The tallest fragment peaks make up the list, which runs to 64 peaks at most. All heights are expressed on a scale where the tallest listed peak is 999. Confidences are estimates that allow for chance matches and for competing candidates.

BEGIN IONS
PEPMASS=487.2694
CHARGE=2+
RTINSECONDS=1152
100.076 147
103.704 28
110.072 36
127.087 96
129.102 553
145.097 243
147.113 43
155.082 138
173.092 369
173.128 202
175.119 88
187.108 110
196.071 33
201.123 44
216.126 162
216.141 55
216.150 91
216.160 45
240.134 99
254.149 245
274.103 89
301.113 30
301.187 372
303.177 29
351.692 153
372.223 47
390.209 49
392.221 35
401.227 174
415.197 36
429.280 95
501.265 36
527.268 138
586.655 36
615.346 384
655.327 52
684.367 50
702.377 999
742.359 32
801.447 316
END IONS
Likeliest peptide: ATVSGEKPGK, near certain
Modified residues: none
Molecular formula: C41H72N12O15
Precursor mass error: +0.2 ppm
Share of listed intensity explained: 77%
Bond coverage: 6 of 9
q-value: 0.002
Precursor neutral mass: 972.524 Da
Residues the ladder does not order: A1-T2, G5-E6, P8-G9
Interpreted peaks: 702.377 (y7), 129.102 (y1-H2O), 615.346 (y6), 301.187 (y3), 173.092 (b2), 801.447 (y8), 254.149 (b3-H2O), 145.097 (a2), 173.128 (int. TV-CO), 401.227 (y8 2+), 351.692 (y7 2+), 155.082 (b2-H2O), 187.108 (y2-NH3), 429.280 (y4), 274.103 (int. SGE), 684.367 (y7-H2O), 201.123 (int. TV), 147.113 (y1), 392.221 (y8-H2O 2+)

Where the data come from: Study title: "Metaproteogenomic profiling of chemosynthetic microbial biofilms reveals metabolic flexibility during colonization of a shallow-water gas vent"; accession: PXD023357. Experimental condition: organism: microbial mat metagenome (Epsilon- and Gammaproteobacteria); material: filamentous microbial biofilm; setting: shallow-water marine gas vent, about 3 m depth; extract: total protein, Laemmli buffer and urea, in-gel trypsin digest; method: label-free nanoLC-MS/MS, C18, Q Exactive HF, data-dependent acquisition. Proteins were subjected to digestion with trypsin.